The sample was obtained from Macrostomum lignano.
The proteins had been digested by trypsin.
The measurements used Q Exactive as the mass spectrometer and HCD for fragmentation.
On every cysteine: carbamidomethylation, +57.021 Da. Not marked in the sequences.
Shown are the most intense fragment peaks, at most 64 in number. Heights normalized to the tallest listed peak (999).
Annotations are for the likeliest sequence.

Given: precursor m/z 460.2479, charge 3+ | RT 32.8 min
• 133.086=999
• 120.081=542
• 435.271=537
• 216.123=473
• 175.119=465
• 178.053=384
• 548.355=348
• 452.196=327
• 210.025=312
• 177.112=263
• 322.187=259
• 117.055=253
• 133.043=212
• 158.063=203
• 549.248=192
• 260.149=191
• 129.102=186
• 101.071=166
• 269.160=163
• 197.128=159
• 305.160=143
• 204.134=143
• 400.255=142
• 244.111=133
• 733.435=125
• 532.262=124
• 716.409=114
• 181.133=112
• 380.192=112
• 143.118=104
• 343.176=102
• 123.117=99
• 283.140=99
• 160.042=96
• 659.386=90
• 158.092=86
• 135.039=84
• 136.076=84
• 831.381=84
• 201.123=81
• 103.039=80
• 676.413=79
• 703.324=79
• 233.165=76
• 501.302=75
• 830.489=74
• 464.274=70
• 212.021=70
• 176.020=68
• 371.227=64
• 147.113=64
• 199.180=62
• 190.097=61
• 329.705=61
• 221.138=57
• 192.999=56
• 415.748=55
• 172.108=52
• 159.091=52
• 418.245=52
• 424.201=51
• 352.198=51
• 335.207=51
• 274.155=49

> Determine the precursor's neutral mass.
1377.722 Da = 3 × (m/z − 1.00728).

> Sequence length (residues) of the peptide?
The peptide has 11 residues.

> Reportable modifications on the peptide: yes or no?
No reportable modification.

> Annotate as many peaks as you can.
y1 at 175.119, y2 at 322.187, y3 at 435.271, y4 at 548.355, y5 at 676.413, y6 at 733.435, y7 at 830.489, y7++ at 415.748, y8++ at 464.274, b3 at 452.196, b4 at 549.248, b6 at 703.324, b7 at 831.381, y1-NH3 at 158.092, y2-NH3 at 305.160, y3-NH3 at 418.245, y5-NH3 at 659.386, y6-NH3 at 716.409, b2-H2O at 274.155, a3 at 424.201, internal-PGQ at 283.140, internal-PPGQ at 380.192, imm(Q) at 101.071, imm(F) at 120.081, imm(C(cam)) at 133.043, imm(Y) at 136.076

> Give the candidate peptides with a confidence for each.
1) KYCPPGQILFR (0.99)